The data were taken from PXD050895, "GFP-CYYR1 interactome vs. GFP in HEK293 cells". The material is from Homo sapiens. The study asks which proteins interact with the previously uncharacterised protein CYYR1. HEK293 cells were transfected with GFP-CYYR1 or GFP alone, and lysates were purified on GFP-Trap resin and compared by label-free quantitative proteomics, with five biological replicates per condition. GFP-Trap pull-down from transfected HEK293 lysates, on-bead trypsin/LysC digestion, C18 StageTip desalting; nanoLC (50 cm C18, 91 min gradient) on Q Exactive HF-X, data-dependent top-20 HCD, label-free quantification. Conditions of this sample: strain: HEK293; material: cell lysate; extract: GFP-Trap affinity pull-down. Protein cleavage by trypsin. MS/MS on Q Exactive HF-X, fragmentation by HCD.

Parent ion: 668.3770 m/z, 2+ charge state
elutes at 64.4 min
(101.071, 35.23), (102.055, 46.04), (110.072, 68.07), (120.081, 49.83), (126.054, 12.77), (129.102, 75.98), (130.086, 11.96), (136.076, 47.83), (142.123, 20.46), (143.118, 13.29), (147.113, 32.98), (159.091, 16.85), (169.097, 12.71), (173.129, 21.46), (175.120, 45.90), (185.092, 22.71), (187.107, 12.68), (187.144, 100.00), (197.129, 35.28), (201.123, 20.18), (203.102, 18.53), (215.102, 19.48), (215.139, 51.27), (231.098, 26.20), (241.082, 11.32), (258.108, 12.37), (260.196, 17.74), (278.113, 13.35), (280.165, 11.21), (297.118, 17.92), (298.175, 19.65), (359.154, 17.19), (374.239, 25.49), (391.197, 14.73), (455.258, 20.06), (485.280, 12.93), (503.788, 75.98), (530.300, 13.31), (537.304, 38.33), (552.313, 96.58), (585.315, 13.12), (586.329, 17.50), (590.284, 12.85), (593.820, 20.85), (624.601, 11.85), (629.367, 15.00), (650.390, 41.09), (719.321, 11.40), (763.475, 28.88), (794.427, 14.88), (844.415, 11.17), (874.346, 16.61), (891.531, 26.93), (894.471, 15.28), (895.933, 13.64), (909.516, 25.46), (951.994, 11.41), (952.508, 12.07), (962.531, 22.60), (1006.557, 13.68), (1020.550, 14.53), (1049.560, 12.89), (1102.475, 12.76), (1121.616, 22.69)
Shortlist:
  LTTEQILYNIK [firm]
Formula: C61H102N14O19; Calculated monoisotopic mass: 1334.7446 Da; Share of listed intensity explained: 49%; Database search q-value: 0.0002; Organism: Homo sapiens
Fragment matches:
101.071  imm Q
102.055  imm E
129.102  y1-H2O
130.086  y1-NH3
136.076  imm Y
147.113  y1
187.144  a2
197.129  b2-H2O
215.139  b2
260.196  y2
298.175  b3-H2O
359.154  int TEQ
374.239  y3
391.197  int LYN
537.304  y4
552.313  y9-H2O^2+
650.390  y5
763.475  y6
891.531  y7
962.531  b8
1121.616  y9